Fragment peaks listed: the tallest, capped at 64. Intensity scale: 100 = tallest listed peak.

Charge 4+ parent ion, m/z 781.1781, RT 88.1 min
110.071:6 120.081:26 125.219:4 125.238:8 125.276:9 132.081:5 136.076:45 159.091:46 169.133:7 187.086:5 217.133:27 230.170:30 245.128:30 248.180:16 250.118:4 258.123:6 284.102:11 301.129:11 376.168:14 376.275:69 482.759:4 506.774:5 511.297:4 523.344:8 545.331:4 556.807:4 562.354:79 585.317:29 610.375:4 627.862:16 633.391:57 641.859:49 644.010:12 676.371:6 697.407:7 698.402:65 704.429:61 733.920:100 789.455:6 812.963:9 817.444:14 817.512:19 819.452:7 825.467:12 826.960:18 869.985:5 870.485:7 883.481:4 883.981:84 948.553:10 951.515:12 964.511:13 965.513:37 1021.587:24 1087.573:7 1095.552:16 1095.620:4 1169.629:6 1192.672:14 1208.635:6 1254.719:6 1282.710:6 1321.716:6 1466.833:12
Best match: (+229.16)-REPLGVC(+57.02)AGILAWNYPFMIAAWK(+229.16) (99%)
Elemental formula: C142[13C]8H227N33[15N]2O33S2
Precursor error: +0.7 ppm
Explained intensity: 77%
Bonds covered: 15 of 22
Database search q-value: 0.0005
From protein: Aldehyde dehydrogenase 9 family, member A1a, tandem duplicate 1 (ALDH9A1, A0A8C5BB35)
Protein's organism: Gadus morhua
Measured neutral mass: 3120.683 Da
Order not shown by the fragments: R1-A8
Fragment matches:
* 120.081 = immonium F
* 136.076 = immonium Y
* 159.091 = immonium W
* 217.133 = int. PF-CO
* 230.170 = intact tag
* 245.128 = int. PF
* 258.123 = int. AW
* 301.129 = int. WN
* 376.168 = int. PFM
* 376.275 = y1
* 545.331 = y2-NH3
* 556.807 = b8 2+
* 562.354 = y2
* 585.317 = b9 2+
* 633.391 = y3
* 641.859 = b10 2+
* 698.402 = b11 2+
* 704.429 = y4
* 733.920 = b12 2+
* 817.512 = y5
* 826.960 = b13 2+
* 883.981 = b14 2+
* 948.553 = y6
* 965.513 = b15 2+
* 1087.573 = b17 2+
* 1095.620 = y7
* 1169.629 = b9
* 1192.672 = y8
* 1254.719 = a10
* 1282.710 = b10
* 1466.833 = b12

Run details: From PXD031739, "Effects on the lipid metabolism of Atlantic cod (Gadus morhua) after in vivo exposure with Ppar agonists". The biological source of the sample is Gadus morhua. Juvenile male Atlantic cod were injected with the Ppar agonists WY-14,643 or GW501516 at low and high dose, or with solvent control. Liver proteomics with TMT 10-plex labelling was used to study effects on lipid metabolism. The sample: material: liver. Proteins were subjected to digestion with trypsin. Which instrument and fragmentation? Q Exactive and HCD.